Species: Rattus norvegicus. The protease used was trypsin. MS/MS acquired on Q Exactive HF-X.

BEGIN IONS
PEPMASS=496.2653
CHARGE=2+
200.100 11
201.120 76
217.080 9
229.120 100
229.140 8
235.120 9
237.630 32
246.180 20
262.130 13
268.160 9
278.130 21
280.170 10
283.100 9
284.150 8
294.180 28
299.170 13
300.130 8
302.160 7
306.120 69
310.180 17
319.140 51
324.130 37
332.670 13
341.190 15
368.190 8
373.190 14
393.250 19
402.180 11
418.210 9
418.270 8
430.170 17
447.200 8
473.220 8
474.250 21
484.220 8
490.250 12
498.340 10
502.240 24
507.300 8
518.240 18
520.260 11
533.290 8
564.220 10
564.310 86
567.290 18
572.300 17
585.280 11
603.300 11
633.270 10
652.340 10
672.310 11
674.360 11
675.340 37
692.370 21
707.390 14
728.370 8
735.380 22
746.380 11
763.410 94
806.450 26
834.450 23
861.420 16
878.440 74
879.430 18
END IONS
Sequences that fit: {"LDAQGNFVK": "99%"}
Formula: C44H70N12O14; Calculated mass: 990.5134 Da; Precursor mass error: +2.6 ppm; Explained intensity: 46%; Bonds covered: 7 of 8; Termini: one end was not made by the enzyme; Stretches of unproven order: V8-K9
Explained peaks: b2 (229.120), y7 (763.410), y5 (564.310), a2 (201.120), y8 (878.440), int(GNF) (319.140), y6-NH3 (675.340), y6 (692.370), y2 (246.180), y3 (393.250), y8-NH3 (861.420), y7-NH3 (746.380), int(GNFV) (418.210), int(QGN) (300.130), y4 (507.300), int(QGNF) (447.200)